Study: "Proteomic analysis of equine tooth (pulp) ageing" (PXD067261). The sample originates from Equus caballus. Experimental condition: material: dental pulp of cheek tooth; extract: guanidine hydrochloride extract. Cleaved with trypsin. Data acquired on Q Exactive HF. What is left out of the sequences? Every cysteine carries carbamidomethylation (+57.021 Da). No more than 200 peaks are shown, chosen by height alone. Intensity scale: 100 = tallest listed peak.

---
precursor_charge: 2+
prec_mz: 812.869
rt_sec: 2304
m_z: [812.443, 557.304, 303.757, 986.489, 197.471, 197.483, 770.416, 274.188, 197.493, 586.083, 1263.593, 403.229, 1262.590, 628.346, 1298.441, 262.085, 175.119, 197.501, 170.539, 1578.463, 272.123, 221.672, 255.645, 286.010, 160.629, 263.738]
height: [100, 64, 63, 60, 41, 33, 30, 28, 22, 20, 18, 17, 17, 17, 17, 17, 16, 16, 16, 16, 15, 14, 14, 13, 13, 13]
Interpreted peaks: 175.119 y1 +R, 274.188 y2 +V, 403.229 y3 +E, 557.304 y5 +PG, 628.346 y6 +A, 770.416 y8 +AA, 986.489 y10 +TD, 1262.590 y12 +FE, 262.085 b2 +TC, 1263.593 y12 13C
Suggested sequence: TCTFETDAAAPGEVR
Confidence: 99%
Chemical formula: C67H105N19O26S | Intensity explained: 40% | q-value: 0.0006 | Protein's organism: Equus caballus | Precursor neutral mass: 1623.723 Da | Order not shown by the fragments: T1-C2, F4-E5, T6-D7, P11-G12